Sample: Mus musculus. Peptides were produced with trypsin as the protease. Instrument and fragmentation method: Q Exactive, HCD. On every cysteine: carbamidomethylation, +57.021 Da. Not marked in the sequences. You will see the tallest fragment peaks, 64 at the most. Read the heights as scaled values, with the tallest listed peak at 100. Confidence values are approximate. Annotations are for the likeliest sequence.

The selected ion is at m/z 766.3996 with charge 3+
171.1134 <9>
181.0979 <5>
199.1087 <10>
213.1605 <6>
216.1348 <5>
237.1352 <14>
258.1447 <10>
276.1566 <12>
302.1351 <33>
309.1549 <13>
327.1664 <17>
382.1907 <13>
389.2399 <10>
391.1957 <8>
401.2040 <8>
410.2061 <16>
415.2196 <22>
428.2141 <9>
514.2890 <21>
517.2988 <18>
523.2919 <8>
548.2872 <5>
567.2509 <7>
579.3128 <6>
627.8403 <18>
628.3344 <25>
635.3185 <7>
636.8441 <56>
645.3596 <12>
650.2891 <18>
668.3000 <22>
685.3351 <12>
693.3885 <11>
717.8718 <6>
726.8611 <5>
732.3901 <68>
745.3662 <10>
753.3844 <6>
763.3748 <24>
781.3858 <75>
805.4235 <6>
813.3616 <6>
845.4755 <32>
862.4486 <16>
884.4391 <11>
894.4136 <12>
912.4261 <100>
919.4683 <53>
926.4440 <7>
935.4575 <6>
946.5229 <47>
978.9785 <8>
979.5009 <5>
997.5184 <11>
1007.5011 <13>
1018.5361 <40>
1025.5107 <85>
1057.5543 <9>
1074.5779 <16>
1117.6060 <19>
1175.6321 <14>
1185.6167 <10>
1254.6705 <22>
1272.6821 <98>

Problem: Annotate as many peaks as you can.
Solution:
m/z 171.11: int(PT-CO)
m/z 181.10: int(PT-H2O)
m/z 199.11: int(PT)
m/z 237.14: b2
m/z 258.14: y2-H2O
m/z 276.16: y2
m/z 309.15: int(PTQ-H2O)
m/z 327.17: int(PTQ)
m/z 382.19: b8-H2O^2
m/z 389.24: y3
m/z 391.20: b8^2
m/z 401.20: int(DATL)
m/z 428.21: int(PTQT)
m/z 517.30: y5
m/z 567.25: b6
m/z 579.31: y11-H2O^2
m/z 627.84: y12-H2O^2
m/z 628.33: y6-NH3
m/z 636.84: y12^2
m/z 645.36: y6
m/z 650.29: b7-H2O
m/z 668.30: b7
m/z 693.39: y13^2
m/z 726.86: b14^2
m/z 732.39: y7
m/z 763.37: b8-H2O
m/z 781.39: b8
m/z 845.48: y8
m/z 894.41: b9-H2O
m/z 912.43: b9
m/z 919.47: b18^2
m/z 946.52: y9
m/z 997.52: a10
m/z 1007.50: b10-H2O
m/z 1025.51: b10
m/z 1057.55: y10-NH3
m/z 1074.58: y10
m/z 1175.63: y11
m/z 1254.67: y12-H2O
m/z 1272.68: y12

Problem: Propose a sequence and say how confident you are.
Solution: VHSGDATLMLPTQTISQGAIEK [confident, 99%]

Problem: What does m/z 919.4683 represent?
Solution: Identity of m/z 919.4683: b18^2 - the first 18 residues (VHSGDATLMLPTQTISQG), charge 2+.

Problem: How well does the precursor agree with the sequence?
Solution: Error +1.6 ppm vs. calculated m/z 766.3984.

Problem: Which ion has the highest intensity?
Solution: m/z 912.4261 corresponds to b9, i.e. the first 9 residues (VHSGDATLM), charge 1+.